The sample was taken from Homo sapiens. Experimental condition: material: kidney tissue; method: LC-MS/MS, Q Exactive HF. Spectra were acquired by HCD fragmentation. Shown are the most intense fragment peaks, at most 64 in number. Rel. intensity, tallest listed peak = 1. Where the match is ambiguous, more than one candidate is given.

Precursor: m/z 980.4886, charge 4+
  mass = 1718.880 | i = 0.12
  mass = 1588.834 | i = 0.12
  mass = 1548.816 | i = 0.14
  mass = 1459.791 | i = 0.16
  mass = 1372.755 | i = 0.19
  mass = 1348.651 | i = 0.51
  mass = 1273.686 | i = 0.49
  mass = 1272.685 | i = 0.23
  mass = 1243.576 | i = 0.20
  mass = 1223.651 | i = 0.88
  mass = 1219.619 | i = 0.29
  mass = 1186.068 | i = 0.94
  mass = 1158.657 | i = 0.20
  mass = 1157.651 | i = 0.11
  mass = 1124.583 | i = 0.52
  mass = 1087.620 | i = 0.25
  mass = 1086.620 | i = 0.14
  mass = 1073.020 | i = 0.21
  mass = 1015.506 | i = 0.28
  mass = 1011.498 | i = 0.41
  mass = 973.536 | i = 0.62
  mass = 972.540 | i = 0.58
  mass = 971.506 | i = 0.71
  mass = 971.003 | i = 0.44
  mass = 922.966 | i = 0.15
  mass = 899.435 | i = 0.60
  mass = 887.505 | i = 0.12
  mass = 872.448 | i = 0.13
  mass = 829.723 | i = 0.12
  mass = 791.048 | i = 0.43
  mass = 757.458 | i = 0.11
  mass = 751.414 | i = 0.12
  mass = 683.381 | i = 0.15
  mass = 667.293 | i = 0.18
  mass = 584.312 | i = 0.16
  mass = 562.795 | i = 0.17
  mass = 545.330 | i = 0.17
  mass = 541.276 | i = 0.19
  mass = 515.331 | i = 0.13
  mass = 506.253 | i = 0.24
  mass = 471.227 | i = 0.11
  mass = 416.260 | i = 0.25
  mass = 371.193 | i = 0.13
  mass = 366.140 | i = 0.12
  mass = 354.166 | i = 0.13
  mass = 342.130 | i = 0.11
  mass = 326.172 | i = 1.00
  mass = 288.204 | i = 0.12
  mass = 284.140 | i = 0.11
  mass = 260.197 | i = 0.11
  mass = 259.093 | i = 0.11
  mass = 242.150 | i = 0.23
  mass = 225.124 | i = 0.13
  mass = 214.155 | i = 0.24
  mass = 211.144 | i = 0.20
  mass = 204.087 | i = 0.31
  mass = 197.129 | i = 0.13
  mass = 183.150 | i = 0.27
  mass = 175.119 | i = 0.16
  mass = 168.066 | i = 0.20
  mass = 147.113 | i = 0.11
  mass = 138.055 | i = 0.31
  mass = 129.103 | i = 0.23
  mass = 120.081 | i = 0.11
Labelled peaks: 326.172 (PLD internal), 1186.068 (y23++), 1223.651 (b10+), 973.536 (y9+ iso1), 899.435 (y26+++), 972.540 (y9+), 1124.583 (b9+), 1348.651 (y26++), 791.048 (y23+++), 1011.498 (b8+), 1015.506 (y20++), 183.150 (PL-CO internal), 506.253 (b8++), 214.155 (LQ-CO internal), 129.103 (y1-H2O+), 242.150 (LQ internal), 1073.020 (y21++), 211.144 (PL internal), 1243.576 (y24++), 541.276 (b4+), 667.293 (PLDPEN(+0.98) internal), 562.795 (b9++), 545.330 (y5+), 584.312 (PLMEL internal), 683.381 (PLMELV internal), 922.966 (y18++), 1548.816 (b13+), 197.129 (VP internal), 872.448 (y17++), 371.193 (EAGL internal), 751.414 (b6+), 471.227 (PLME internal), 284.140 (PW internal), 260.197 (y2+), 147.113 (y1+), 259.093 (EE internal), 342.130 (DPE internal)
Rank 1: KEPWPLMELVPLDPEN(+0.98)GQTSGEEAGLQPSKDEGVLK
Confidence: 90%
Alternatives: none
Mods: deamidation on N16
Chemical formula: C172H272N42O60S
Monoisotopic mass: 3917.9245 Da
Precursor mass error: +0.2 ppm
Share of listed intensity explained: 66%
Organism: Homo sapiens
Neutral mass: 3917.925 Da